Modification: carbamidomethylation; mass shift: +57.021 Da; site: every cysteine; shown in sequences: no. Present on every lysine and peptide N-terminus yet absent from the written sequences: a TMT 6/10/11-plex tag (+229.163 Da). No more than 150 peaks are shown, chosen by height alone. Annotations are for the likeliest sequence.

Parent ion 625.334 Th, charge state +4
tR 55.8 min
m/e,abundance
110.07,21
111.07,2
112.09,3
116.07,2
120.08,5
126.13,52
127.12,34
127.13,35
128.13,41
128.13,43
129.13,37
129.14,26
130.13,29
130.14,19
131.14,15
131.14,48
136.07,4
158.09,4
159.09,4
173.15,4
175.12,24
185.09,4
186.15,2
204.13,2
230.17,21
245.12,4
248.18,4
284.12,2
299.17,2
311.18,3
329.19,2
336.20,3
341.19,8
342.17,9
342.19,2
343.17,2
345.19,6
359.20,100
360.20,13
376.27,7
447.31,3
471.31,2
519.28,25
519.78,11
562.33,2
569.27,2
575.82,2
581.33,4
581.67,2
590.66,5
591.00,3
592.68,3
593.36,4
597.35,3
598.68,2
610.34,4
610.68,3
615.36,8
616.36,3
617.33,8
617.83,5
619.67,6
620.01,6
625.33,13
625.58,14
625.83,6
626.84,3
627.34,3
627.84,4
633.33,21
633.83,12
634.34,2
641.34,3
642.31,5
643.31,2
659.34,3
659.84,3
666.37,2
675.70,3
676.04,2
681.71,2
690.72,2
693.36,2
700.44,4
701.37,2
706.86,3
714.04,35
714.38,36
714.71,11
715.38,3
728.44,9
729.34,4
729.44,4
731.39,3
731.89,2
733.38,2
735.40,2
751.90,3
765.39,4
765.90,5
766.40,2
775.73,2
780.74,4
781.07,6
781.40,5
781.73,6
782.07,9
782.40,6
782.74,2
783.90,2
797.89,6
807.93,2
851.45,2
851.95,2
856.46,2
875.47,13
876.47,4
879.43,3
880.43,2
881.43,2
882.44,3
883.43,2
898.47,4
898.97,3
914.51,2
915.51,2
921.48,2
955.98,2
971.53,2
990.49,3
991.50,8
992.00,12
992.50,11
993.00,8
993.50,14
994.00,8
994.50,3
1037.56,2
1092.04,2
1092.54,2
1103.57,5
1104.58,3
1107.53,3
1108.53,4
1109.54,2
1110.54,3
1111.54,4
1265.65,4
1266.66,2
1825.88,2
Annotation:
mz,ion
175.12,y1 +R
359.20,y3 +PS
642.31,y6 +PAD
729.34,y7 +S
617.33,y9^2+ +FK
731.39,y11^2+ +LD
345.19,b1 +D
1037.56,b5
519.28,b5^2+
575.82,b6^2+ +L
1265.65,b7 +D
633.33,b7^2+
706.86,b8^2+ +F
590.66,b9^3+ +K
619.67,b10^3+ +S
675.70,b12^3+ +PA
714.04,b13^3+ +D
158.09,y1-NH3
245.12,y2-NH3
341.19,y3-H2O
342.17,y3-NH3
625.33,prec^4+
185.09,int(SP)
284.12,int(PAD)
693.36,int(GKYD)
112.09,R-NH3 immonium
120.08,F immonium
136.07,Y immonium
230.17,whole tag
126.13,reporter
127.12,reporter
127.13,reporter
128.13,reporter
128.13,reporter
129.13,reporter
129.14,reporter
130.13,reporter
130.14,reporter
131.14,reporter
131.14,reporter
342.19,y3-H2O isotope
343.17,y3-NH3 isotope
360.20,y3 isotope
519.78,b5^2+ isotope
591.00,b9^3+ isotope
617.83,y9^2+ isotope
620.01,b10^3+ isotope
625.58,prec^4+ isotope
625.83,prec^4+ 2nd isotope
633.83,b7^2+ isotope
634.34,b7^2+ 2nd isotope
643.31,y6 isotope
676.04,b12^3+ isotope
714.38,b13^3+ isotope
714.71,b13^3+ 2nd isotope
731.89,y11^2+ isotope
1266.66,b7 isotope
Peptide call: DGKYDLDFKSPADPSR [confident]
Modified residues: only the fixed ones; Chemical formula: C103[13C]12H179N24[15N]3O34; Calculated monoisotopic mass: 2497.3421 Da; Bond coverage: 10 of 15; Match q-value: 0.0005; From protein: Gamma-enolase (Eno2, P17183); Species: Mus musculus; Neutral mass: 2497.307 Da

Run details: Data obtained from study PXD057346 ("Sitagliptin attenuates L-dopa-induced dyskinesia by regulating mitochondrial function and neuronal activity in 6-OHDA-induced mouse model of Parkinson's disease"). Source species: Mus musculus. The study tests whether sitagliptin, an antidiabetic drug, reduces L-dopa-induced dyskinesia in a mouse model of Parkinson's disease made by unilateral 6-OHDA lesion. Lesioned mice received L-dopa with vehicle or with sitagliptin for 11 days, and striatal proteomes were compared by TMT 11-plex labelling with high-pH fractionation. Experimental condition: run type: fraction series; material: striatum; mixed conditions: vehicle + L-dopa and sitagliptin + L-dopa; fraction: fraction 01. Digestion protease: trypsin. For these measurements the instrument was Orbitrap Exploris 240 and fragmentation was done by HCD.